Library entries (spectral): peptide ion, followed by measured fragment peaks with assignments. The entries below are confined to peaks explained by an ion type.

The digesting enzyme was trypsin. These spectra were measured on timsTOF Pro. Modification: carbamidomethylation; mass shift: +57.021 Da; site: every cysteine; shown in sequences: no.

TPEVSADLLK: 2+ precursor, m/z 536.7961
* {328.150, 15} = b3
* {373.170, 26} = int. VSAD
* {387.188, 18} = int. EVSA
* {427.216, 34} = b4
* {477.263, 11} = y9-H2O 2+
* {559.343, 41} = y5
* {599.265, 46} = int. PEVSAD
* {646.375, 32} = y6
* {700.315, 28} = b7
* {745.442, 100} = y7
* {856.471, 11} = y8-H2O
* {874.489, 75} = y8
Conf.: 0.99

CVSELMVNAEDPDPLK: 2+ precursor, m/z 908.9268
* {260.107, 10} = b2
* {357.249, 22} = y3
* {458.173, 18} = b4-H2O
* {476.182, 42} = b4
* {561.271, 25} = a5
* {569.328, 96} = y5
* {571.251, 6} = b5-H2O
* {589.263, 72} = b5
* {684.355, 24} = y6
* {702.295, 18} = b6-H2O
* {720.305, 42} = b6
* {791.374, 5} = a7
* {801.356, 8} = b7-H2O
* {813.402, 33} = y7
* {819.374, 23} = b7
* {884.442, 28} = y8
* {900.417, 35} = precursor-NH3 2+
* {981.448, 7} = y9-NH3
* {998.475, 89} = y9
* {1004.447, 6} = b9
* {1097.545, 100} = y10
* {1133.488, 7} = b10
* {1228.584, 54} = y11
* {1341.669, 45} = y12
* {1557.742, 33} = y14
* {1816.840, 58} = precursor
Conf.: 0.99

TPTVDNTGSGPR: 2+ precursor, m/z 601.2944
* {300.155, 9} = b3
* {413.200, 5} = int. PTVD
* {416.232, 4} = y4
* {473.242, 11} = y5
* {514.254, 4} = b5
* {550.771, 20} = y11 2+
* {557.272, 5} = y6-NH3
* {671.307, 11} = y7-NH3
* {688.336, 21} = y7
* {785.362, 9} = y8-H2O
* {786.342, 6} = y8-NH3
* {803.361, 100} = y8
* {902.423, 17} = y9
* {985.455, 9} = y10-H2O
* {1003.475, 44} = y10
Conf.: 0.99

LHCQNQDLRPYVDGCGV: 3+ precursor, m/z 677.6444
* {251.151, 15} = b2
* {411.178, 18} = b3
* {539.234, 20} = b4
* {653.279, 22} = b5
* {754.355, 32} = b12-NH3 2+
* {769.326, 11} = y7
* {848.375, 32} = y8-H2O
* {879.341, 21} = b7-NH3
* {1407.672, 32} = b11-H2O
* {1425.665, 76} = b11
* {1524.732, 100} = b12
* {1639.772, 89} = b13
Conf.: 0.99

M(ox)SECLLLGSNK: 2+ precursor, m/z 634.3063
* {235.079, 14} = b2
* {331.163, 17} = y3-NH3
* {348.187, 35} = y3
* {364.122, 35} = b3
* {377.111, 17} = int. SEC
* {387.201, 20} = y4-H2O
* {405.208, 100} = y4
* {518.290, 73} = y5
* {625.295, 19} = precursor-H2O 2+
* {631.378, 86} = y6
* {637.222, 19} = b5
* {686.315, 20} = b6-CH4SO
* {732.301, 14} = b6-H2O
* {744.457, 69} = y7
* {750.319, 16} = b6
* {904.487, 51} = y8
* {1033.542, 28} = y9
Conf.: 0.99